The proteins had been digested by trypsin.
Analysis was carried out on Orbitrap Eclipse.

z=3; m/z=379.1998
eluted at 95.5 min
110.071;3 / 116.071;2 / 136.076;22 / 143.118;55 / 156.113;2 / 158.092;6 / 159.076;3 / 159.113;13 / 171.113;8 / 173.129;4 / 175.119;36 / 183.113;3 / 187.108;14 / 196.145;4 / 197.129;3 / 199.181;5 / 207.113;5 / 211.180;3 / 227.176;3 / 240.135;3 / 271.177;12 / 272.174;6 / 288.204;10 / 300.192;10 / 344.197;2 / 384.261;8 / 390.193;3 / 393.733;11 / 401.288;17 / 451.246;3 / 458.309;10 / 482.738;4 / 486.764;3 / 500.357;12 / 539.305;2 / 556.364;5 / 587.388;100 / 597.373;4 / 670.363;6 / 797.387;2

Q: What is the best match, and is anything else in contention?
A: YADVGGELRR
Confidence: firm

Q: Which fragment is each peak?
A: y1 at 175.119 | immonium Y at 136.076 | y7 2+ at 393.733 | y1-NH3 at 158.092 | y6-NH3 at 670.363 | a2 at 207.113 | y8 2+ at 451.246 | y9 2+ at 486.764 | y6 2+ at 344.197

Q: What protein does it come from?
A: 3-methyl-2-oxobutanoate hydroxymethyltransferase (panB, P9WIL7), residues 251 to 260.

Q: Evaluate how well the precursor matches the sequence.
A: The computed m/z is 379.2000; the error is therefore -0.5 ppm.

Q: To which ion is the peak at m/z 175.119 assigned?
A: You are looking at y1 at m/z 175.119, which corresponds to the last residue (R), charge 1+.